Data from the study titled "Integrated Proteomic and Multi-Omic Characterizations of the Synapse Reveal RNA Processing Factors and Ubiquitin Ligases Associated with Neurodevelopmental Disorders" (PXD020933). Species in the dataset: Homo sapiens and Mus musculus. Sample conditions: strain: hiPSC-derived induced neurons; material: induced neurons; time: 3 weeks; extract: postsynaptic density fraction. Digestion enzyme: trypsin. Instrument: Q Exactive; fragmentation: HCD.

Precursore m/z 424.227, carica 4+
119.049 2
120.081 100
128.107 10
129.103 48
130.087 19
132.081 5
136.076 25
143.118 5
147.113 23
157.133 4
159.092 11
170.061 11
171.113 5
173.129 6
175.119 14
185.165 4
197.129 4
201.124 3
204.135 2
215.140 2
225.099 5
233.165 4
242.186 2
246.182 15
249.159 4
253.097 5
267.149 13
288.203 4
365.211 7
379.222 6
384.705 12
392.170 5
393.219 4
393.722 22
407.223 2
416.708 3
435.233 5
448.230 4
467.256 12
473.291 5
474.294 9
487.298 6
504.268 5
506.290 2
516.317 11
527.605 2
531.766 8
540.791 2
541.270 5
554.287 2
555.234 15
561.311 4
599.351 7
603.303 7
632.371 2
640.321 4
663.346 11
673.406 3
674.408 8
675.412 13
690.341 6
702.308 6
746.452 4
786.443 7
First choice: LKEENFFGPKEEVK (99%)
Modifications: none
Molecular formula: C78H120N18O24
Backbone bonds with an ion: 10 of 13
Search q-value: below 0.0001
Order taken from the database: E3-N5
Explained peaks: 120.081: immonium F; 129.103: y1-H2O; 147.113: y1; 393.722: y7++; 130.087: y1-NH3; 246.182: y2; 467.256: y8++; 531.766: b9++; 365.211: y6++; 786.443: y7; 504.268: y4; 242.186: b2; 527.605: y13+++; 540.791: y9++